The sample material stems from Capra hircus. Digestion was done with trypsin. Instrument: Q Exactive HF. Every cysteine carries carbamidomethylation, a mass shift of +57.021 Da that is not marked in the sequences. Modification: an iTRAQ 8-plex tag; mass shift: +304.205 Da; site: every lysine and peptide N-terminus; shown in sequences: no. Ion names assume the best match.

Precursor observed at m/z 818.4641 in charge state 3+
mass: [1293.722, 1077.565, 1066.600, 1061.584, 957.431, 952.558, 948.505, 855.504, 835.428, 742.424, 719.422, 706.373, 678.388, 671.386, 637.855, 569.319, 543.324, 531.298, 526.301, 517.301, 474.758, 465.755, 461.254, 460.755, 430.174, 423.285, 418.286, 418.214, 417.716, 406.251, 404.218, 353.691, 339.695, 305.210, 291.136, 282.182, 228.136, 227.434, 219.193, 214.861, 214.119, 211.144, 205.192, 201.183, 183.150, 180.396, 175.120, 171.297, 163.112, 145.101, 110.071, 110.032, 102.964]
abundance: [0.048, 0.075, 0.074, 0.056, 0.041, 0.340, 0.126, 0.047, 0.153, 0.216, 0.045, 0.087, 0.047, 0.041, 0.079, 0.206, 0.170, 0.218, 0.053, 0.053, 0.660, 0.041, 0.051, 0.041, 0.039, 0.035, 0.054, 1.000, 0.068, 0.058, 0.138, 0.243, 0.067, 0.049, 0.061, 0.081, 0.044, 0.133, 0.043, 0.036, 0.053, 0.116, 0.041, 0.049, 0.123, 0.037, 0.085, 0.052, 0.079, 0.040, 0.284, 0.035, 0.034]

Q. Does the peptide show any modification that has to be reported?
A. None.

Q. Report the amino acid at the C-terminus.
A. Arginine (R)

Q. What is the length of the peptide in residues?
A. Residue count: 19.

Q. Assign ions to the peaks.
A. 175.12 [y1]; 543.32 [y5]; 671.39 [y6]; 742.42 [y7]; 855.50 [y8]; 952.56 [y9]; 1066.60 [y10]; 1293.72 [y12]; 569.32 [b2]; 706.37 [b3]; 353.69 [b3++]; 835.43 [b4]; 418.21 [b4++]; 948.51 [b5]; 474.76 [b5++]; 1061.58 [b6]; 531.30 [b6++]; 637.86 [b8++]; 526.30 [y5-NH3]; 465.76 [b5-H2O++]; 678.39 [a3]; 183.15 [internal PI-CO]; 211.14 [internal PI]; 214.12 [internal VN]; 228.14 [internal NL]; 282.18 [internal PIA]; 430.17 [internal YHE]; 110.07 [Imm-H]; 305.21 [intact tag]

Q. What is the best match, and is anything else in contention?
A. TYHELLVNLNPIAQPLASR
Estimated confidence: 99%

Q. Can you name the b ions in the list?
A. b2, b3, b4, b5, b6 and b8.

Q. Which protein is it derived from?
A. H/ACA ribonucleoprotein complex subunit 2 (NHP2, A0A452EPY4), residues 23 to 41.

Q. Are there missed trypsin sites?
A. Zero missed sites.